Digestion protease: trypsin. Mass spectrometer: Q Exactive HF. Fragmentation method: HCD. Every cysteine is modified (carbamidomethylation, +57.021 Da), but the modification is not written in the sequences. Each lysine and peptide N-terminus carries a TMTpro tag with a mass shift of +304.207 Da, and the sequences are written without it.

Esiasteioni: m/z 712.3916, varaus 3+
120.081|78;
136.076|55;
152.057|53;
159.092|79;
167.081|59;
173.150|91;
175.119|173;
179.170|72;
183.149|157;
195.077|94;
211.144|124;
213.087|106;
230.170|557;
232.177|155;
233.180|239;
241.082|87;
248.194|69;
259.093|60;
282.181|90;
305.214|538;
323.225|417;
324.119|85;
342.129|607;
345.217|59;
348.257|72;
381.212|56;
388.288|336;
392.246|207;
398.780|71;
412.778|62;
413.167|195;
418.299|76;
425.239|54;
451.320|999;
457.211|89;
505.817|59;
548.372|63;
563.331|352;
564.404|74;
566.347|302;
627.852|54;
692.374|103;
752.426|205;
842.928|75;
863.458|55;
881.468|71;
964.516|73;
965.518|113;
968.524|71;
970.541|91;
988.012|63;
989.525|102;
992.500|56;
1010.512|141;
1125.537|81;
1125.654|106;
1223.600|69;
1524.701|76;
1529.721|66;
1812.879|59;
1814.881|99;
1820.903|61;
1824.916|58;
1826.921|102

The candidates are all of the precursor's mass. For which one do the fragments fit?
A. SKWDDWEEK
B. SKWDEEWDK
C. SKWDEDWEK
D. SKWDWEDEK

B fits best.

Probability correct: 99%
Annotated peaks: 451.320: y1; 305.214: whole tag; 563.331: b4^2; 566.347: y2; 392.246: b1; 752.426: y3; 1010.512: y5; 1125.654: b4; 692.374: b6^2; 1125.537: y6; 159.092: immonium W; 842.928: b8^2; 881.468: y4; 412.778: b2^2; 505.817: b3^2; 992.500: y5-18; 863.458: y4-18; 627.852: b5^2